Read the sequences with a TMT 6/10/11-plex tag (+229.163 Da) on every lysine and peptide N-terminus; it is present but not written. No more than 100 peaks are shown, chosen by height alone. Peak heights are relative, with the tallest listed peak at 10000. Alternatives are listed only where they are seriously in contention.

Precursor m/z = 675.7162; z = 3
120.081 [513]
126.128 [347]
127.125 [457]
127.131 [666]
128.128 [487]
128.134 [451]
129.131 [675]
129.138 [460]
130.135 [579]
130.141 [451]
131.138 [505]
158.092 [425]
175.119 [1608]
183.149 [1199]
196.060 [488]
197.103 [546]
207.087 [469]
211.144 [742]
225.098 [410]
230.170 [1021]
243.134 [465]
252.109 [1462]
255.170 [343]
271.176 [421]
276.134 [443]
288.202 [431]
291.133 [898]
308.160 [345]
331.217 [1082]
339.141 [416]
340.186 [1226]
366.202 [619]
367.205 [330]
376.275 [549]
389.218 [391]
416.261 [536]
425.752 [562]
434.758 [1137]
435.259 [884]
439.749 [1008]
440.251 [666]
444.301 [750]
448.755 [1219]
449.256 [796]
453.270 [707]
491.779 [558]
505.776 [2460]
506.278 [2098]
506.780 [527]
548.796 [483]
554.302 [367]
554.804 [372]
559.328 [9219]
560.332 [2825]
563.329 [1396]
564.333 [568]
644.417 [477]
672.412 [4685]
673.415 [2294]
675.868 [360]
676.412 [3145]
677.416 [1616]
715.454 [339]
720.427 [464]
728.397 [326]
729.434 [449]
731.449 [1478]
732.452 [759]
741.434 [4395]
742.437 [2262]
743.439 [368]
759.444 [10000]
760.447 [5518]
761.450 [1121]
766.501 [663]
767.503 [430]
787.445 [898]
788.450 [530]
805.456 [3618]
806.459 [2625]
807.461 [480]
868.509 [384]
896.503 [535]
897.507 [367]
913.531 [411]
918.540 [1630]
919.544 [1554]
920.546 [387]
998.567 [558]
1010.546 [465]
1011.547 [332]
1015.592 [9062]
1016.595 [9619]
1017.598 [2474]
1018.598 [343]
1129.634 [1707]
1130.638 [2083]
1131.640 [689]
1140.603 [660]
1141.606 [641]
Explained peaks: Imm-F 120.081, reporter 126.128, reporter 127.125, reporter 127.131, reporter 128.128, reporter 128.134, reporter 129.131, reporter 129.138, reporter 130.135, reporter 130.141, reporter 131.138, y1-NH3 158.092, y1 175.119, internal-PL-CO 183.149, internal-SH-CO 197.103, internal-SH-H2O 207.087, internal-PL 211.144, internal-SH 225.098, tag ion 230.170, internal-LE 243.134, internal-HN 252.109, y2-NH3 271.176, internal-FQ 276.134, y2 288.202, b1 331.217, internal-SHN 339.141, internal-PLE 340.186, internal-LFQ 389.218, y3 416.261, b6-H2O²⁺ 439.749, b6-H2O²⁺ iso1 440.251, b2 444.301, b6²⁺ 448.755, b6²⁺ iso1 449.256, internal-PLEL 453.270, b7²⁺ 505.776, b7²⁺ iso1 506.278, b7²⁺ iso2 506.780, b8²⁺ 554.302, b8²⁺ iso1 554.804, b3 559.328, b3 iso1 560.332, y4 563.329, y4 iso1 564.333, a4 644.417, b4 672.412, b4 iso1 673.415, internal-PLELFQ 728.397, a5 731.449, a5 iso1 732.452, b5-H2O 741.434, b5-H2O iso1 742.437, b5-H2O iso2 743.439, b5 759.444, b5 iso1 760.447, b5 iso2 761.450, y6-H2O 787.445, y6-H2O iso1 788.450, y6 805.456, y6 iso1 806.459, y6 iso2 807.461, a6 868.509, b6 896.503, b6 iso1 897.507, y7 918.540, y7 iso1 919.544, y7 iso2 920.546, y8-NH3 998.567, b7 1010.546, b7 iso1 1011.547, y8 1015.592, y8 iso1 1016.595, y8 iso2 1017.598, y8 iso3 1018.598, y9 1129.634, y9 iso1 1130.638, y9 iso2 1131.640
Proposed peptides:
- TLDLSHNPLELFQLR (very high)
Modifications: only the fixed ones; Molecular formula: C89[13C]4H150N23[15N]O26; Calculated monoisotopic mass: 2024.1258 Da; Precursor error: +0.5 ppm; Neutral mass: 2024.127 Da; Order not fixed by the main ion series: E10-L11

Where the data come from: The sample was taken from Drosophila melanogaster. Experimental condition: run type: fraction series; strain: w1118; material: thorax (skeletal muscle), male; mixed conditions: age 1 week and 8 weeks; fraction: 10. The protease used was trypsin. Fragment spectra were generated by HCD and measured on Orbitrap Fusion.